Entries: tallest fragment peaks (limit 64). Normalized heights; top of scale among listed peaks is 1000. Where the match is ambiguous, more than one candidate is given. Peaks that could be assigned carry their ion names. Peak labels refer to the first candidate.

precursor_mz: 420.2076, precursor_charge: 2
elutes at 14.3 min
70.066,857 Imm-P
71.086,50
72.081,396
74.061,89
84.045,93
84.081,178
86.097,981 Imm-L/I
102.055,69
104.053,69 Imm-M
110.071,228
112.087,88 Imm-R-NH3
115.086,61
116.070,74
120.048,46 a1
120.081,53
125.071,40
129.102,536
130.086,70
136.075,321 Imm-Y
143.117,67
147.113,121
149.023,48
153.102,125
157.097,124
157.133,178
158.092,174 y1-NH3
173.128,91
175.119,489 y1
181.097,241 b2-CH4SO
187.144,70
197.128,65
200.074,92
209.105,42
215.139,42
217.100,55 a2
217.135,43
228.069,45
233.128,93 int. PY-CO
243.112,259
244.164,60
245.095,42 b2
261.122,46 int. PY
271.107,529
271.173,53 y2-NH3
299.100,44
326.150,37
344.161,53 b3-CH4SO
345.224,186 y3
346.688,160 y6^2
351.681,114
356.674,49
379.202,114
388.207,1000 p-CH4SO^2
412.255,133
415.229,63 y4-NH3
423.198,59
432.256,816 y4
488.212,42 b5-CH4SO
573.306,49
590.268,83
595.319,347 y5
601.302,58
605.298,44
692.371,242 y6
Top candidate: M[+15.9949]PYSGLR
Match confidence: 99%
PTMs: oxidation on M1; Theoretical neutral mass: 838.4007 Da; Precursor error: -0.1 ppm; Bonds covered: 5 of 6; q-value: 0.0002; Measured neutral mass: 838.401 Da

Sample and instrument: The digesting enzyme was trypsin. For these spectra the fragmentation method was HCD.